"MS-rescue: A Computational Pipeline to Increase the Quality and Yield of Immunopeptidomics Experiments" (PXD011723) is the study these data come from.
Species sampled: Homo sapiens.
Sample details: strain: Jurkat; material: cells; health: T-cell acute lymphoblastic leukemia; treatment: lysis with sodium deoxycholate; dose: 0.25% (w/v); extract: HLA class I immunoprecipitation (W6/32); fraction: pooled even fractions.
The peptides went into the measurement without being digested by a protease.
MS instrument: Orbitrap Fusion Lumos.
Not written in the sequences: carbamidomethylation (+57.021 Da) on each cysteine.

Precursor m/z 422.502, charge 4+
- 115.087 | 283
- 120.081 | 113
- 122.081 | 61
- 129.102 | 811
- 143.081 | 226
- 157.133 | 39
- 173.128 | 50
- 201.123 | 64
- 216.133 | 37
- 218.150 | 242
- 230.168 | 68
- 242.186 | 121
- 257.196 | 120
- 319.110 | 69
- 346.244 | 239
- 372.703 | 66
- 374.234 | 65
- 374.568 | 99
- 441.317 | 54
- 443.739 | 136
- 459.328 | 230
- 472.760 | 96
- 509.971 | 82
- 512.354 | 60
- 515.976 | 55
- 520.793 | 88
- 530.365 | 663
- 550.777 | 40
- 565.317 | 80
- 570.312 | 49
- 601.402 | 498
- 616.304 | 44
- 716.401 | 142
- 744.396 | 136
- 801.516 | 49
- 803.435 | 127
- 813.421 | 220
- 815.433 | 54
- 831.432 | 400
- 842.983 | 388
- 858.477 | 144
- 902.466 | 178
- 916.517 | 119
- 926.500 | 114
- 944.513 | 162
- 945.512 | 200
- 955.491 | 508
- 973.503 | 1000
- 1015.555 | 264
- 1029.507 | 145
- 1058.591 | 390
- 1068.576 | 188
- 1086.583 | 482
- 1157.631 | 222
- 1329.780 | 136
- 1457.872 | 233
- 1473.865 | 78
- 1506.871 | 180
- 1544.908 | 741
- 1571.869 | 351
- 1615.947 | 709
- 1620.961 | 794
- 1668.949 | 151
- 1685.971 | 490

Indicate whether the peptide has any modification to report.
No, nothing to report.

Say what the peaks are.
b10 (973.50), y15 (1544.91), y16 (1615.95), y5 (530.37), b10-H2O (955.49), y6 (601.40), b11 (1086.58), a11 (1058.59), a2 (115.09), y2 (218.15), y3 (346.24), y14 (1457.87), y4 (459.33), b2 (143.08), b12 (1157.63), a10 (945.51), b11-H2O (1068.58), y13 (1329.78), b9²⁺ (443.74), internal LK (242.19), internal KK (257.20), y4²⁺ (230.17), y2-NH3 (201.12), y4-H2O (441.32), y8 (801.52), b12-H2O²⁺ (570.31), internal SK (216.13)

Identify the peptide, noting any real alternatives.
AASKERSGVSLAALKKA (0.99)